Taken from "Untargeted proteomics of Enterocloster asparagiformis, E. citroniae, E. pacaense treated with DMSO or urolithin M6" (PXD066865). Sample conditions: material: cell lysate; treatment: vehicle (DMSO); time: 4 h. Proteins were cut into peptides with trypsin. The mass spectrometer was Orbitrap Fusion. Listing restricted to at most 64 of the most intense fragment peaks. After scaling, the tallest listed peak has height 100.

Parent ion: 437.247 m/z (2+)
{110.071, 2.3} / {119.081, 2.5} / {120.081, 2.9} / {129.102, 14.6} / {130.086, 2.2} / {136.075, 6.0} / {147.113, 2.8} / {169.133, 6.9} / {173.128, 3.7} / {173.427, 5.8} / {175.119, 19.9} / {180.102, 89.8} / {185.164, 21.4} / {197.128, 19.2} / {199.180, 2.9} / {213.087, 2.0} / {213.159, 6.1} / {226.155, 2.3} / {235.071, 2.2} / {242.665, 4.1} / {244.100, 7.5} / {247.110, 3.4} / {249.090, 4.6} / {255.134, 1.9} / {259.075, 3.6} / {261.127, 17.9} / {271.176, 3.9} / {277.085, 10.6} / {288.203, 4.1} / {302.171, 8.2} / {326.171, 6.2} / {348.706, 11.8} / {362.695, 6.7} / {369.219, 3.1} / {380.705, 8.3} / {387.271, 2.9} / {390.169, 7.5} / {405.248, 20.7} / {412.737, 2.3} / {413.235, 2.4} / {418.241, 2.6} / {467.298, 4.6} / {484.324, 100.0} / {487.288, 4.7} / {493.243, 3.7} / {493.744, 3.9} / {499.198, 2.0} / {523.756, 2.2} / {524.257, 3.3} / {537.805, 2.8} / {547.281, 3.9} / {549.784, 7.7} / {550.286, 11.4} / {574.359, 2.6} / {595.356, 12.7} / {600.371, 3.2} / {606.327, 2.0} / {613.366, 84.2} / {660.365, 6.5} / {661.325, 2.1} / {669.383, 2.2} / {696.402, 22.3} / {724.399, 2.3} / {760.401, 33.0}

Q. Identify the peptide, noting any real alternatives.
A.
#1 IM[Oxidation]EPVIR, 0.99

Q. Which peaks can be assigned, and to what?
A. 175.119: y1 | 185.164: int(VI-CO) | 197.128: b2-CH4SO | 213.159: int(VI) | 242.665: y4++ | 249.090: int(M[Oxidation]E-CO) | 259.075: int(M[Oxidation]E-H2O) | 261.127: b2 | 271.176: y2-NH3 | 277.085: int(M[Oxidation]E) | 288.203: y2 | 326.171: b3-CH4SO | 348.706: y6-CH4SO++ | 380.705: y6++ | 387.271: y3 | 390.169: b3 | 405.248: prec-CH4SO++ | 467.298: y4-NH3 | 484.324: y4 | 595.356: y5-H2O | 613.366: y5 | 696.402: y6-CH4SO | 760.401: y6

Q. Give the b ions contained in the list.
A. b2 and b3.

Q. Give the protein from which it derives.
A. Small ribosomal subunit protein bS6 (rpsF, A0A3E2VCA1, Enterocloster citroniae), residues 81 to 87 (not unique: other genes encoding it, 2).